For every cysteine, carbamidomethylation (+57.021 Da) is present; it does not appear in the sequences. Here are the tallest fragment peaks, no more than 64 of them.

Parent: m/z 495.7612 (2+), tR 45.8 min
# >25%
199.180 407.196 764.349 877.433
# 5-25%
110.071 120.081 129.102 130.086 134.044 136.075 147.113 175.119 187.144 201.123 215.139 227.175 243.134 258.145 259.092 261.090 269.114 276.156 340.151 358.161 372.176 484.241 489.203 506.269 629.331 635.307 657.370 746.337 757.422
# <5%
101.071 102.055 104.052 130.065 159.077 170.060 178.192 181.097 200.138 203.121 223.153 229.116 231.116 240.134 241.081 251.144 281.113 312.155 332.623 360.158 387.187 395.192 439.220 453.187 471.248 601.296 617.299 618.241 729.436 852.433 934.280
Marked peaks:
y1 +K	147.11
y2 +E	276.16
y3 +M	407.20
y4 +V	506.27
y5 +E	635.31
y6 +E	764.35
y7 +L	877.43
y7 2+	439.22
b2 +IL	227.18
y1-H2O	129.10
y1-NH3	130.09
y2-H2O	258.15
y5-H2O	617.30
y6-H2O	746.34
a2	199.18
int. EV-CO	201.12
int. VM-CO	203.12
int. LE-CO	215.14
int. EV	229.12
int. VM	231.12
int. EE-H2O	241.08
int. LE	243.13
int. EE	259.09
int. ME	261.09
int. EEV-H2O	340.15
int. EEV	358.16
int. EVM	360.16
int. LEE	372.18
int. LEEV	471.25
int. EEVM	489.20
imm E	102.06
imm M	104.05
Potential peptides:
* ILEEVMEK [99%]
Mods: none
Formula: C43H75N9O15S
Monoisotopic mass: 989.5103 Da
Mass error: -2.5 ppm
Backbone bonds with an ion: 7 of 7
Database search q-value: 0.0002
Organism: Homo sapiens
Precursor neutral mass: 989.508 Da
Order not shown by the fragments: none

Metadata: The analysed material came from Homo sapiens. Sample conditions: material: retinal pigment epithelium, organelle-enriched fraction; clinical group: no AMD (Minnesota Grading System stage 1). Digestion enzyme: trypsin. Instrument of acquisition: Orbitrap Fusion Lumos.